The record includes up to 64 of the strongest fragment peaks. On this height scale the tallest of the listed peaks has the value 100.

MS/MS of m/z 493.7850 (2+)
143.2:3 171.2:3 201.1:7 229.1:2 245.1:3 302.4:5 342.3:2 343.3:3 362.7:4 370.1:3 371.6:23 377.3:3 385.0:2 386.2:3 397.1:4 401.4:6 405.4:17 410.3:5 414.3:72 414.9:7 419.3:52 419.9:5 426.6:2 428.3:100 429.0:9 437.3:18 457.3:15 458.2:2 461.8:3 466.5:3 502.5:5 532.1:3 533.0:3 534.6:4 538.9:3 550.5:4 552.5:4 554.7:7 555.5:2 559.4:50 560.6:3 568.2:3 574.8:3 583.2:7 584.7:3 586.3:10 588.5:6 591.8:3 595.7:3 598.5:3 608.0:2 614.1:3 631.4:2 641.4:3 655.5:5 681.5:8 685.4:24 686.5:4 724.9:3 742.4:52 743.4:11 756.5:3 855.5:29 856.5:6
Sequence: DGRGVTVGIL
P(correct): 0.99
Alternative assignments: -
Precursor error: -0.2 ppm | Explained intensity: 51% | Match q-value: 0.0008 | Measured neutral mass: 985.555 Da | Stretches of unproven order: D1-G4
Peaks accounted for:
- 428.3: b9²⁺
- 742.4: b8
- 419.3: b9-H2O²⁺
- 855.5: b9
- 685.4: b7
- 371.6: b8²⁺
- 457.3: a5
- 743.4: b8 isotope
- 586.3: b6
- 401.4: y4
- 856.5: b9 isotope
- 502.5: y5
- 686.5: b7 isotope
- 386.2: b4
- 245.1: y2

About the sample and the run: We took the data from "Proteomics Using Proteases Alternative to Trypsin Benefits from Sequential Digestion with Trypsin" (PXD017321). Species sampled: Schizosaccharomyces pombe OY26. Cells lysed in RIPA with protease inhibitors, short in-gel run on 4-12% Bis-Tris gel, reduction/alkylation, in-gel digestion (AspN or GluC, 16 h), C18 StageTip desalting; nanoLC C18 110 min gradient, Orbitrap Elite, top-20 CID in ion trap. The sample: strain: oy26; material: whole cell lysate; extract: in-gel digest with AspN. Protein cleavage by Asp-N. Which instrument and fragmentation? LTQ Orbitrap Elite and CID. Low-resolution MS/MS; allow 0.5 m/z on fragment masses.